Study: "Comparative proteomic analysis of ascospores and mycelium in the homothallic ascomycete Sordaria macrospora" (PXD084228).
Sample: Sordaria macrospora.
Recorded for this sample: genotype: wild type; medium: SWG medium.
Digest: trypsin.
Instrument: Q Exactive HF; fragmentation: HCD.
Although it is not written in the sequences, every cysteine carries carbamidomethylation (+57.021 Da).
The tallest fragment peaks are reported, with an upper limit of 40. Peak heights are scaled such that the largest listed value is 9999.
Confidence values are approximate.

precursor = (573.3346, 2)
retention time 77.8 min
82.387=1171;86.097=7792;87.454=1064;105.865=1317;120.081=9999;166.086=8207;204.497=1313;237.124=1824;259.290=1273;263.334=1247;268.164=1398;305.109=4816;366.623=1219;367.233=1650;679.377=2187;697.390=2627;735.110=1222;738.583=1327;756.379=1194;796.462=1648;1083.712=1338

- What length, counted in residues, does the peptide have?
  Its length is 12 residues.

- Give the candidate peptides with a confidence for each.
  PGLVTATGVLAF (prob. 99%)

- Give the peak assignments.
  F immonium	120.08
y1	166.09
L/I immonium	86.10
b8	697.39
b8-H2O	679.38
y2	237.12
b4	367.23
b9	796.46
b3	268.16

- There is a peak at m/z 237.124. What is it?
  m/z 237.124 = y2; the last 2 residues (AF), charge 1+.

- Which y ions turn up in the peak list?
  y1 and y2.